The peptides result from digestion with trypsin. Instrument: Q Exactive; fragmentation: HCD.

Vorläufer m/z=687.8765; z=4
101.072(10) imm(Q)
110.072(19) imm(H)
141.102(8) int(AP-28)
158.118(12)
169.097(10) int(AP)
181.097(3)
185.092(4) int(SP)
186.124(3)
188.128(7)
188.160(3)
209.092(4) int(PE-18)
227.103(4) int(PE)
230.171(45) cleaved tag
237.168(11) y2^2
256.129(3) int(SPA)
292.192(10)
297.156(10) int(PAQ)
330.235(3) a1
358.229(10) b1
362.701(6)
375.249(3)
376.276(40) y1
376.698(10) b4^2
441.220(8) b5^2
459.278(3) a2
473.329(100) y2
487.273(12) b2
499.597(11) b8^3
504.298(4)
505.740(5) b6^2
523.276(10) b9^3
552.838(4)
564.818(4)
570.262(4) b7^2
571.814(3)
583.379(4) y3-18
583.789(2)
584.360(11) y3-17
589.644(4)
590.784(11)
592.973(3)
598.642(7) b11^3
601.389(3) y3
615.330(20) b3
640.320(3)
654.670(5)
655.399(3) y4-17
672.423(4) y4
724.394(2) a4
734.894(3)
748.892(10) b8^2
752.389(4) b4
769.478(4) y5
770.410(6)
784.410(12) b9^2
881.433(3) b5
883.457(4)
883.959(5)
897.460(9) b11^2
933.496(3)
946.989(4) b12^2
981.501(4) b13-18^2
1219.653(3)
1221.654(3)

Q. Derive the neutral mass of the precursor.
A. The m/z less the proton mass (1.00728), all multiplied by 4, is 2747.477 Da.

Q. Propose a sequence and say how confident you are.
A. [TMT6plex]-QEQHEEEK[TMT6plex]APEVSPAQPK[TMT6plex] [99%]

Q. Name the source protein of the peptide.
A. Protein PRRC2C (Prrc2c, Q3TLH4), residues 90 to 107.

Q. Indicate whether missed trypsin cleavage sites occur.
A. Cleavage did not occur after K8; the total is 1.

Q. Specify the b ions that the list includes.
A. b1, b2, b3, b4, b5, b6, b7, b8, b9, b11 and b12.